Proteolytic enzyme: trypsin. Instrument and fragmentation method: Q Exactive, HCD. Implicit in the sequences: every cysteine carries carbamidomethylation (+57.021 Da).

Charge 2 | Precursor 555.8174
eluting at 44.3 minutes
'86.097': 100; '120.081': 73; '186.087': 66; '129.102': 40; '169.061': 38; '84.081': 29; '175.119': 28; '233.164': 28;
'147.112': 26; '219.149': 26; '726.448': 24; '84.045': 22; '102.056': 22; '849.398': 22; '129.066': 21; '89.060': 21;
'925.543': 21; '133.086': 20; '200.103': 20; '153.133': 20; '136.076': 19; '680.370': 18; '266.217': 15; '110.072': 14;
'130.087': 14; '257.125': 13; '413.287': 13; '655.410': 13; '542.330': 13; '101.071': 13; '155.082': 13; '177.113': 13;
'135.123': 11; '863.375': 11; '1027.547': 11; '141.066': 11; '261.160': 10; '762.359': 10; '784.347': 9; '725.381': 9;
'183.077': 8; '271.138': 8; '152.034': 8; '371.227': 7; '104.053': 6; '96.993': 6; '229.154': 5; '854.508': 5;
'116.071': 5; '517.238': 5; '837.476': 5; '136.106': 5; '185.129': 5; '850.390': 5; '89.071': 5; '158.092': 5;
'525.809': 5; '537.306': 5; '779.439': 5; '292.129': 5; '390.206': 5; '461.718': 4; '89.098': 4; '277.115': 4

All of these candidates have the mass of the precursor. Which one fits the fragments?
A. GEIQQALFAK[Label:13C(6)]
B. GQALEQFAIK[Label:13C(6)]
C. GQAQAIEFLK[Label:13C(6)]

GQAQAIEFLK[Label:13C(6)], choice C. In terms of matched b and y ions, the counts are 1 for A, 6 for B and 10 for C.

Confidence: secure, 99%
Ion assignments: imm(E-H2O) at 84.045 | imm(L/I) at 86.097 | imm(Q) at 101.071 | imm(E) at 102.056 | imm(F) at 120.081 | y1-H2O at 135.123 | y1-NH3 at 136.106 | y1 at 153.133 | a2 at 158.092 | b2-NH3 at 169.061 | internal AI at 185.129 | b2 at 186.087 | internal QA at 200.103 | internal FL-CO at 233.164 | b3 at 257.125 | internal FL at 261.160 | y2 at 266.217 | internal AQA at 271.138 | y3 at 413.287 | y4 at 542.330 | y5 at 655.410 | y6 at 726.448 | y7-NH3 at 837.476 | y7 at 854.508 | y8 at 925.543